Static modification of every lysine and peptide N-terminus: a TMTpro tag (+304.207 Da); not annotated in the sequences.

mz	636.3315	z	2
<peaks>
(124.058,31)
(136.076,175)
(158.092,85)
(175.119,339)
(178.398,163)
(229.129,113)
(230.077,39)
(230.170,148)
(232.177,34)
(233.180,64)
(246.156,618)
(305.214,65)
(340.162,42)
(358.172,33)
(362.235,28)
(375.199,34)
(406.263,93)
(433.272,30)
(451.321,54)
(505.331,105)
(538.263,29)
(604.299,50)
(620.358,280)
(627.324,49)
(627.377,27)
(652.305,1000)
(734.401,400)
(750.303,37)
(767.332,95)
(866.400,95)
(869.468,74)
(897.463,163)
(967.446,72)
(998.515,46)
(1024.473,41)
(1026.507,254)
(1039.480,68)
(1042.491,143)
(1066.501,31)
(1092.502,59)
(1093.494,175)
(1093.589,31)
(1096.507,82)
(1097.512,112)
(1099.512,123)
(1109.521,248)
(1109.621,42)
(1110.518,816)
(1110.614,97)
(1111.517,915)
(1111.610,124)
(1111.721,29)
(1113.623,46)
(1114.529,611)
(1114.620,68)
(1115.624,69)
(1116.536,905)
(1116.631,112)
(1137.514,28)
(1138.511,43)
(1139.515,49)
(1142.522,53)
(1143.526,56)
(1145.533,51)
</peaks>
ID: TVDNYEAR
Probability correct: 99%
Modifications: only the fixed ones | Theoretical neutral mass: 1270.6478 Da | Precursor error: +0.5 ppm | Share of listed intensity explained: 41% | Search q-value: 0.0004 | Source protein: H/ACA ribonucleoprotein complex subunit NHP2 (NHP2, P32495) | Position in protein: 16-23
Fragment ions:
<peaks>
(124.058,31) ?
(136.076,175) immonium Y
(158.092,85) y1-NH3
(175.119,339) y1
(178.398,163) ?
(229.129,113) y2-NH3
(230.077,39) ?
(230.170,148) ?
(232.177,34) ?
(233.180,64) ?
(246.156,618) y2
(305.214,65) tag ion
(340.162,42) ?
(358.172,33) y3-NH3
(362.235,28) ?
(375.199,34) y3
(406.263,93) b1
(433.272,30) ?
(451.321,54) ?
(505.331,105) b2
(538.263,29) y4
(604.299,50) ?
(620.358,280) b3
(627.324,49) precursor-H2O^2+
(627.377,27) ?
(652.305,1000) y5
(734.401,400) b4
(750.303,37) y6-NH3
(767.332,95) y6
(866.400,95) y7
(869.468,74) a5
(897.463,163) b5
(967.446,72) ?
(998.515,46) a6
(1024.473,41) ?
(1026.507,254) b6
(1039.480,68) ?
(1042.491,143) ?
(1066.501,31) ?
(1092.502,59) ?
(1093.494,175) ?
(1093.589,31) ?
(1096.507,82) ?
(1097.512,112) ?
(1099.512,123) ?
(1109.521,248) ?
(1109.621,42) ?
(1110.518,816) ?
(1110.614,97) ?
(1111.517,915) ?
(1111.610,124) ?
(1111.721,29) ?
(1113.623,46) ?
(1114.529,611) ?
(1114.620,68) ?
(1115.624,69) ?
(1116.536,905) ?
(1116.631,112) ?
(1137.514,28) ?
(1138.511,43) ?
(1139.515,49) ?
(1142.522,53) ?
(1143.526,56) ?
(1145.533,51) ?
</peaks>

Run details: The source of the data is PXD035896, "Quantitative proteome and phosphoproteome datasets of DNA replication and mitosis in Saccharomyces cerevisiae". The biological material was derived from Saccharomyces cerevisiae. Cells harvested by centrifugation, rinsed with 20% TCA, digested, TMT-labelled and multiplexed; proteome and phosphopeptide-enriched fractions analysed on Orbitrap Fusion Lumos and Orbitrap Eclipse. Conditions of this sample: strain: W303; material: cells; genotype: wild type; medium: YEPD (yeast extract, peptone, glucose); method: TMT isobaric labelling. Peptides were generated by digestion with trypsin. Which fragmentation method? HCD.